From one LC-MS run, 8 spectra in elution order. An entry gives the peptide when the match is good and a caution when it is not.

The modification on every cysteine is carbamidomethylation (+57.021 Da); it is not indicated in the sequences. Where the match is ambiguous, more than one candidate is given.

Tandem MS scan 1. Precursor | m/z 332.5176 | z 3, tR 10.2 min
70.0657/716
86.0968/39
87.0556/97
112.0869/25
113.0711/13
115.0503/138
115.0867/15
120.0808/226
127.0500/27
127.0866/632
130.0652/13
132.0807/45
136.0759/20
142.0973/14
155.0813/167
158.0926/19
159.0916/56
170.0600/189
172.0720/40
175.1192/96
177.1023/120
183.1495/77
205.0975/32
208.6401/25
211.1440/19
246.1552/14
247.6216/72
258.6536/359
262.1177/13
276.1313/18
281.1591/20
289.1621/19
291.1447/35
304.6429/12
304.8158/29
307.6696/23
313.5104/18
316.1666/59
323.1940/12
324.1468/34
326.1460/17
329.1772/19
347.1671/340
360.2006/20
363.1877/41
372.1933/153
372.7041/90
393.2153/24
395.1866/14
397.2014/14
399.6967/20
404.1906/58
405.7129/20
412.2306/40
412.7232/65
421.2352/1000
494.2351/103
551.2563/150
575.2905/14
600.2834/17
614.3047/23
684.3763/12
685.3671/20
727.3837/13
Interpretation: GPPLDGR(me)GGR - high
Theoretical neutral mass: 994.5308 Da
Share of listed intensity explained: 62%
Cleavages seen: 6 of 9
Annotated peaks:
| m/z | ion |
|---|---|
| 70.0657 | imm(P) |
| 86.0968 | imm(L/I) |
| 87.0556 | int(GG-28) |
| 112.0869 | imm(R-17) |
| 115.0503 | int(GG) |
| 127.0866 | a2 |
| 155.0813 | b2 |
| 158.0926 | y1-17 |
| 175.1192 | y1 |
| 183.1495 | int(PL-28) |
| 211.1440 | int(PL) |
| 258.6536 | y5^2+ |
| 281.1591 | y8^3+ |
| 289.1621 | y3 |
| 313.5104 | y9^3+ |
| 316.1666 | y6^2+ |
| 412.2306 | y8-18^2+ |
| 412.7232 | y8-17^2+ |
| 421.2352 | y8^2+ |
| 614.3047 | y6-17 |
| 727.3837 | y7-17 |

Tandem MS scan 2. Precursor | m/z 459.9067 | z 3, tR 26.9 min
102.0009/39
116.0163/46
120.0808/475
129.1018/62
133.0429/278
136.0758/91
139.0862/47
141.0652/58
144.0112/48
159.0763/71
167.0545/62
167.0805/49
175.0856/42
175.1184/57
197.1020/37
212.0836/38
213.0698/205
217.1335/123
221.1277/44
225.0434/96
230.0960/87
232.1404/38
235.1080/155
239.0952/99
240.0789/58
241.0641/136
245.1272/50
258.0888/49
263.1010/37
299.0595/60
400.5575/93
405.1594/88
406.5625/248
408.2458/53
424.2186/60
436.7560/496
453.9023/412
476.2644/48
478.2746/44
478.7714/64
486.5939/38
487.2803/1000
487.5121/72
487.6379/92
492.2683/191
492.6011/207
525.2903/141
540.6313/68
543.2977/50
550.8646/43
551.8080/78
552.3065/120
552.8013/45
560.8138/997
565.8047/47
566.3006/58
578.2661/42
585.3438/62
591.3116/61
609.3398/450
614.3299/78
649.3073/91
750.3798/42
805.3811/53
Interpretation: CPFTGNVSIR(me)GR - high
Theoretical neutral mass: 1376.6983 Da
Share of listed intensity explained: 64%
Cleavages seen: 7 of 11
Annotated peaks:
| m/z | ion |
|---|---|
| 120.0808 | imm(F) |
| 133.0429 | a1 |
| 141.0652 | int(TG-18) |
| 159.0763 | int(TG) |
| 175.1184 | y1 |
| 217.1335 | int(PF-28) |
| 230.0960 | a2 |
| 232.1404 | y2 |
| 240.0789 | b2-18 |
| 245.1272 | int(PF) |
| 258.0888 | b2 |
| 405.1594 | b3 |
| 406.5625 | y11^3+ |
| 408.2458 | y7^2+ |
| 436.7560 | y8^2+ |
| 453.9023 | prec-18^3+ |
| 478.2746 | y9-18^2+ |
| 478.7714 | y9-17^2+ |
| 487.2803 | y9^2+ |
| 551.8080 | y10-18^2+ |
| 552.3065 | y10-17^2+ |
| 560.8138 | y10^2+ |
| 585.3438 | y5-17 |
| 609.3398 | y11^2+ |

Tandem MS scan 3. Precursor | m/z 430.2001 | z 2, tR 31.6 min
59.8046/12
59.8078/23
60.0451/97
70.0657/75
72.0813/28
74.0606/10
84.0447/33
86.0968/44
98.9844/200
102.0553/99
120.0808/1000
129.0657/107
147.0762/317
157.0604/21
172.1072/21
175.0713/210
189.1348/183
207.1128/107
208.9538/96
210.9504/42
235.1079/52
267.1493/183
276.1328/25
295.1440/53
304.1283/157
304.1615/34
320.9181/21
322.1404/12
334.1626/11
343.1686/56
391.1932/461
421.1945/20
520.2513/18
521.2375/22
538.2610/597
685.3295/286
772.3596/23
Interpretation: SSFFSDR(me) - high
Theoretical neutral mass: 858.3872 Da
Share of listed intensity explained: 83%
Cleavages seen: 6 of 6
Annotated peaks:
| m/z | ion |
|---|---|
| 60.0451 | a1 |
| 120.0808 | imm(F) |
| 147.0762 | a2 |
| 157.0604 | b2-18 |
| 172.1072 | y1-17 |
| 175.0713 | b2 |
| 189.1348 | y1 |
| 207.1128 | int(SF-28) |
| 235.1079 | int(SF) |
| 267.1493 | int(FF-28) |
| 295.1440 | int(FF) |
| 304.1283 | b3-18 |
| 304.1615 | y2 |
| 322.1404 | b3 |
| 334.1626 | y5-18^2+ |
| 343.1686 | y5^2+ |
| 391.1932 | y3 |
| 421.1945 | prec-18^2+ |
| 520.2513 | y4-18 |
| 521.2375 | y4-17 |
| 538.2610 | y4 |
| 685.3295 | y5 |
| 772.3596 | y6 |

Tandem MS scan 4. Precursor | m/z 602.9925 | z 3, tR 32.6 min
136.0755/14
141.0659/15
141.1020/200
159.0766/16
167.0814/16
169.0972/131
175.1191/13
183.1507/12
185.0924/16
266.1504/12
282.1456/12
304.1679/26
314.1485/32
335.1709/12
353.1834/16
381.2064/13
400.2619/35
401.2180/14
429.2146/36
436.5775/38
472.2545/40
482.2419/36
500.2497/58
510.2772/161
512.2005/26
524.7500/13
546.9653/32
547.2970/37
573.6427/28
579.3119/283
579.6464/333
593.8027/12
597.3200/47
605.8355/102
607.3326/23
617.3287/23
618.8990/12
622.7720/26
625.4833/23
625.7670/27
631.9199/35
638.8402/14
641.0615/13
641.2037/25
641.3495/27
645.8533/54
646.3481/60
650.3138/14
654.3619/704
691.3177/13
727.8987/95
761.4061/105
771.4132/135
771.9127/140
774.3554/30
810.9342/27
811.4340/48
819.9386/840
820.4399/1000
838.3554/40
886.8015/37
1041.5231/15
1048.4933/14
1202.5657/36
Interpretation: APPSFPPPAASR(me)GGLGGTR - fairly high
Theoretical neutral mass: 1805.9537 Da
Share of listed intensity explained: 81%
Cleavages seen: 7 of 18
Annotated peaks:
| m/z | ion |
|---|---|
| 141.0659 | int(AS-18) |
| 141.1020 | a2 |
| 159.0766 | int(AS) |
| 167.0814 | int(PS-18) |
| 169.0972 | b2 |
| 175.1191 | y1 |
| 185.0924 | int(PS) |
| 266.1504 | b3 |
| 282.1456 | int(PPS) |
| 335.1709 | b4-18 |
| 353.1834 | b4 |
| 429.2146 | int(PPSF) |
| 472.2545 | a5 |
| 482.2419 | b5-18 |
| 500.2497 | b5 |
| 546.9653 | y17^3+ |
| 547.2970 | y17^3+ M+1 |
| 579.3119 | y18^3+ |
| 579.6464 | y18^3+ M+1 |
| 597.3200 | prec-17^3+ |
| 605.8355 | y13^2+ |
| 645.8533 | y14-17^2+ |
| 654.3619 | y14^2+ |
| 727.8987 | y15^2+ |
| 771.4132 | y16^2+ |
| 771.9127 | y16^2+ M+1 |
| 810.9342 | y17-18^2+ |
| 811.4340 | y17-18^2+ M+1 |
| 819.9386 | y17^2+ |
| 820.4399 | y17^2+ M+1 |

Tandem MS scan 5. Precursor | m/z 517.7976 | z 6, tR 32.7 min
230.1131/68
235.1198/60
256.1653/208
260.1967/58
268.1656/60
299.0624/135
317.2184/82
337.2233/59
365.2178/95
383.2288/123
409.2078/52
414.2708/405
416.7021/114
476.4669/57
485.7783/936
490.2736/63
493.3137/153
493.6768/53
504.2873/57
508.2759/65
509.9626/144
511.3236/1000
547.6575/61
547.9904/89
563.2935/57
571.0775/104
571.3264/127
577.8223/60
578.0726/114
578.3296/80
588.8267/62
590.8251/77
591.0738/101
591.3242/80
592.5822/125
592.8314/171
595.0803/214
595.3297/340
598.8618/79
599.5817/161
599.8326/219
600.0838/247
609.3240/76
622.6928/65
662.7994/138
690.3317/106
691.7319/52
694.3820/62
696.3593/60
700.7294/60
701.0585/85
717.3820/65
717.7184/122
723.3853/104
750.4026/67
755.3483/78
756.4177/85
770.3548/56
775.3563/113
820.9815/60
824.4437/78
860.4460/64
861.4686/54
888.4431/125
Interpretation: KVTLTR(me)GGLQQPPHLPAGPHAHSPVPPGIK - medium / K(me)VTLTRGGLQQPPHLPAGPHAHSPVPPGIK - very low
The site of the modification is ambiguous.
Annotated peaks, assuming the first:
| m/z | ion |
|---|---|
| 256.1653 | y5^2+ |
| 260.1967 | y2 |
| 268.1656 | int(PGI) |
| 317.2184 | y3 |
| 365.2178 | int(PPGI) |
| 414.2708 | y4 |
| 509.9626 | b14^3+ |
| 511.3236 | y5 |
| 547.6575 | b15^3+ |
| 547.9904 | b15^3+ M+1 |
| 598.8618 | b11^2+ |
| 622.6928 | b18^3+ |
| 700.7294 | b20^3+ |
| 701.0585 | b20^3+ M+1 |
| 820.9815 | b15^2+ |

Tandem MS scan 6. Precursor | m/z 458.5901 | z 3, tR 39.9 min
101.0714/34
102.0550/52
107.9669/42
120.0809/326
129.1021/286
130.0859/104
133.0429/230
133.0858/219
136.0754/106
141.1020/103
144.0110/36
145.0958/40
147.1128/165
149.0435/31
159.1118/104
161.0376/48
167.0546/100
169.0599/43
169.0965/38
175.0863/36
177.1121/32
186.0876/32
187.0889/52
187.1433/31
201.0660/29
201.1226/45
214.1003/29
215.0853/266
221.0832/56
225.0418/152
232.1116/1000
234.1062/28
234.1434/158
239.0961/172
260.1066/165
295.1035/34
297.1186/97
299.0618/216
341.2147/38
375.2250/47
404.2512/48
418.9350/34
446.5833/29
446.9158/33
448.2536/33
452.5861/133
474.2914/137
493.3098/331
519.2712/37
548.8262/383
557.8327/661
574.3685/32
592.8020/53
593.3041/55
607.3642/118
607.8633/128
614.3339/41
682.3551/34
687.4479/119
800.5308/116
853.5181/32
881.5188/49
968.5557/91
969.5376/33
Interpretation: CVEGQLLR(me)GLSK - high
Theoretical neutral mass: 1372.7497 Da
Share of listed intensity explained: 58%
Cleavages seen: 9 of 11
Annotated peaks:
| m/z | ion |
|---|---|
| 101.0714 | imm(Q) |
| 102.0550 | imm(E) |
| 129.1021 | y1-18 |
| 130.0859 | y1-17 |
| 133.0429 | a1 |
| 147.1128 | y1 |
| 186.0876 | int(GQ) |
| 201.1226 | int(LS) |
| 232.1116 | a2 |
| 234.1434 | y2 |
| 260.1066 | b2 |
| 404.2512 | y4 |
| 452.5861 | prec-18^3+ |
| 493.3098 | y9^2+ |
| 548.8262 | y10-18^2+ |
| 557.8327 | y10^2+ |
| 574.3685 | y5 |
| 607.3642 | y11^2+ |
| 607.8633 | y11^2+ M+1 |
| 614.3339 | b11^2+ |
| 687.4479 | y6 |
| 800.5308 | y7 |

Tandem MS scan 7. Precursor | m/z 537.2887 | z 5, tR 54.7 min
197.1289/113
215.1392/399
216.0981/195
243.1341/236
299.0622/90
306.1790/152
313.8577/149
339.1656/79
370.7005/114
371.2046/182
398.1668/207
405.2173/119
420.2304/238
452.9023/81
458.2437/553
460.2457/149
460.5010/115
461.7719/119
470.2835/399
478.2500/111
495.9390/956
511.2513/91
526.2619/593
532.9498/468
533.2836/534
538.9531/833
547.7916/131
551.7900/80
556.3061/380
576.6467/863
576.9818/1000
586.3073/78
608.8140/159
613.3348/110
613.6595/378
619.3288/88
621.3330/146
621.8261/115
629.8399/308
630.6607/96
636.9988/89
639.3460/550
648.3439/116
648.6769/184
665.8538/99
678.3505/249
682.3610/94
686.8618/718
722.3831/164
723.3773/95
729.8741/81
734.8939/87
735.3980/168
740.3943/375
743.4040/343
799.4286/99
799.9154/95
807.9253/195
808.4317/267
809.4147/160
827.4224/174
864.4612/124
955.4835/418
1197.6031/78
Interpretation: KPANDITSQLEINFGDLGR(me)PGRGGR - low / KPANDITSQLEINFGDLGRPGR(me)GGR - low
The site of the modification is ambiguous.
Annotated peaks, assuming the first:
| m/z | ion |
|---|---|
| 197.1289 | int(IT-18) |
| 215.1392 | int(IT) |
| 216.0981 | int(SQ) |
| 243.1341 | y5-17^2+ |
| 313.8577 | y9^3+ |
| 370.7005 | b7^2+ |
| 371.2046 | y11^3+ |
| 398.1668 | int(PAND) |
| 420.2304 | y12^3+ |
| 458.2437 | y13^3+ |
| 461.7719 | y9-17^2+ |
| 470.2835 | y9^2+ |
| 478.2500 | b9^2+ |
| 495.9390 | y14^3+ |
| 511.2513 | int(PANDI) |
| 526.2619 | b5 |
| 538.9531 | y15^3+ |
| 547.7916 | y11-17^2+ |
| 556.3061 | y11^2+ |
| 576.6467 | y16^3+ |
| 576.9818 | y16^3+ M+1 |
| 619.3288 | y17^3+ |
| 621.3330 | b6-18 |
| 629.8399 | y12^2+ |
| 639.3460 | b6 |
| 648.3439 | y18^3+ |
| 648.6769 | y18^3+ M+1 |
| 678.3505 | y13-17^2+ |
| 686.8618 | y13^2+ |
| 722.3831 | b7-18 |
| 734.8939 | y14-17^2+ |
| 740.3943 | b7 |
| 743.4040 | y14^2+ |
| 799.4286 | a8 |
| 807.9253 | y15^2+ |
| 808.4317 | y15^2+ M+1 |
| 809.4147 | b8-18 |
| 827.4224 | b8 |
| 864.4612 | y16^2+ |
| 955.4835 | b9 |
| 1197.6031 | b11 |

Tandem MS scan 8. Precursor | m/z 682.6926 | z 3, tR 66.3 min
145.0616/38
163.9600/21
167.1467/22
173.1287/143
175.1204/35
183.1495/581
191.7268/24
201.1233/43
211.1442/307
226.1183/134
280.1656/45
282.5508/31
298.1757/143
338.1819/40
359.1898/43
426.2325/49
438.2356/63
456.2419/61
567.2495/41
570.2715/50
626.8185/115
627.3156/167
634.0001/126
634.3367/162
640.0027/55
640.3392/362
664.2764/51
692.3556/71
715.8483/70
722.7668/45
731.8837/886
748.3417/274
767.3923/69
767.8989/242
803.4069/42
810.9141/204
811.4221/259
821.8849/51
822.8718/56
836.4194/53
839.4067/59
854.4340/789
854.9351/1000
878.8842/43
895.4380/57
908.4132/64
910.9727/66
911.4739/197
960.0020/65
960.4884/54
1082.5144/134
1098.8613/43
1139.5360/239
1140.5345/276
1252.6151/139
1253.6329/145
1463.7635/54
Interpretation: GAPLSSAPILGGWFGR(me)GCTK - high
Theoretical neutral mass: 2045.0517 Da
Share of listed intensity explained: 58%
Cleavages seen: 11 of 19
Annotated peaks:
| m/z | ion |
|---|---|
| 226.1183 | b3 |
| 280.1656 | int(PLS-18) |
| 298.1757 | int(PLS) |
| 359.1898 | int(LSSA) |
| 426.2325 | b5 |
| 456.2419 | int(PLSSA) |
| 570.2715 | y10^2+ |
| 626.8185 | y11^2+ |
| 627.3156 | y11^2+ M+1 |
| 640.0027 | y18^3+ |
| 692.3556 | y6 |
| 731.8837 | y13^2+ |
| 767.3923 | y14^2+ |
| 810.9141 | y15^2+ |
| 811.4221 | b17-17^2+ |
| 839.4067 | y7 |
| 854.4340 | y16^2+ |
| 854.9351 | y16^2+ M+1 |
| 910.9727 | y17^2+ |
| 1082.5144 | y9 |
| 1139.5360 | y10 |
| 1140.5345 | y10 M+1 |
| 1252.6151 | y11 |

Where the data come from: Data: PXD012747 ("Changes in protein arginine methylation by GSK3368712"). Derived from Homo sapiens. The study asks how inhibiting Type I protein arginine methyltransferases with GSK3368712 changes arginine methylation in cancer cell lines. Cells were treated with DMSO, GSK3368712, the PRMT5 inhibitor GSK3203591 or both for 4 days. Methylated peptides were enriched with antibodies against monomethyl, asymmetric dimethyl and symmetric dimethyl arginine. Proteins were proteolysed with trypsin. Frag. method: HCD.